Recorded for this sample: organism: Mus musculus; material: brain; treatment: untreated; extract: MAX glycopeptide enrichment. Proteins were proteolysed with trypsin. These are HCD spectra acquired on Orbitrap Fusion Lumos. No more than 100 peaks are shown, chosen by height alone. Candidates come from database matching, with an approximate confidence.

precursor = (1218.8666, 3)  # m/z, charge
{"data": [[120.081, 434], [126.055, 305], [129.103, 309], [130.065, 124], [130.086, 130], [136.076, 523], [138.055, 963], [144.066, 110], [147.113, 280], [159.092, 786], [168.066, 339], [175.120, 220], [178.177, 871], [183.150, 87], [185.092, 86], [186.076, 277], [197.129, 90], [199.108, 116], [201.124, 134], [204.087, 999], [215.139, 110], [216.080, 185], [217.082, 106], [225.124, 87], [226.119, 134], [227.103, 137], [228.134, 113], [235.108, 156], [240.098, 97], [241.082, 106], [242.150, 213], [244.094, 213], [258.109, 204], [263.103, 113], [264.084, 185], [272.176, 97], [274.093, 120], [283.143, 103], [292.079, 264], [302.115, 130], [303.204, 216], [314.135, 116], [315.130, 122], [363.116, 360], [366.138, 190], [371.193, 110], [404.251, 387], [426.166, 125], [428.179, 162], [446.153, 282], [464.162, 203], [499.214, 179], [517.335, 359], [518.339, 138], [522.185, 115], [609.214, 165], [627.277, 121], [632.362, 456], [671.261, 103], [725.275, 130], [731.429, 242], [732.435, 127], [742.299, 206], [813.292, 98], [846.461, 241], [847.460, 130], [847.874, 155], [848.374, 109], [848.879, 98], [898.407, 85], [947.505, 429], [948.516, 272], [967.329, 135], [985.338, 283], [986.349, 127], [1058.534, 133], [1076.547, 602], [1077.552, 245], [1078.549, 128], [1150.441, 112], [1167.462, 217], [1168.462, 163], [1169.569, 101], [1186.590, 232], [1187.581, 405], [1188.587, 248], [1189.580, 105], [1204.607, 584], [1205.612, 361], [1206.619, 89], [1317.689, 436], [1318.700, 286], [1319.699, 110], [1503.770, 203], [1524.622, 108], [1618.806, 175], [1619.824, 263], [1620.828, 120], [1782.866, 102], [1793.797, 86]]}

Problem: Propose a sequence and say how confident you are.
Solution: C(+57.02)MATYGEGDPTDNAQDFYDWLQETDVDLTGVK
Reliability: 99%

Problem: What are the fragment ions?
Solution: 120.081 imm F, 129.103 y1-H2O, 130.086 y1-NH3, 136.076 imm Y, 147.113 y1, 159.092 imm W, 197.129 internal LT-H2O, 199.108 internal PT, 215.139 internal LT, 217.082 internal TD, 235.108 internal DF-CO, 240.098 internal QE-H2O, 242.150 internal LQ, 244.094 internal QD, 258.109 internal QE, 263.103 internal DF, 264.084 a2, 292.079 b2, 302.115 internal DW, 303.204 y3, 314.135 internal DPT, 315.130 internal AQD, 363.116 b3, 371.193 internal LQE, 404.251 y4, 426.166 internal DFY, 428.179 internal PTDN, 446.153 b4-H2O, 464.162 b4, 499.214 internal PTDNA, 517.335 y5, 518.339 y5 iso1, 609.214 b5-H2O, 627.277 internal PTDNAQ, 632.362 y6, 731.429 y7, 732.435 y7 iso1, 813.292 b7, 846.461 y8, 847.460 y8 iso1, 947.505 y9, 948.516 y9 iso1, 967.329 b9-H2O, 985.338 b9, 986.349 b9 iso1, 1058.534 y10-H2O, 1076.547 y10, 1077.552 y10 iso1, 1078.549 y10 iso2, 1186.590 y11-H2O, 1187.581 y11-NH3, 1188.587 y11-NH3 iso1, 1189.580 y11-NH3 iso2, 1204.607 y11, 1205.612 y11 iso1, 1206.619 y11 iso2, 1317.689 y12, 1318.700 y12 iso1, 1319.699 y12 iso2, 1503.770 y13, 1618.806 y14

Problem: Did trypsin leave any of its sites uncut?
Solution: No, none.

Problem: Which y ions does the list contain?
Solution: y1, y3, y4, y5, y6, y7, y8, y9, y10, y11, y12, y13 and y14.

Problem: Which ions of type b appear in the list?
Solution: b2, b3, b4, b7 and b9.

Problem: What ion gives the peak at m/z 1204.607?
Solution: m/z 1204.607 = y11; the last 11 residues (QETDVDLTGVK), charge 1+.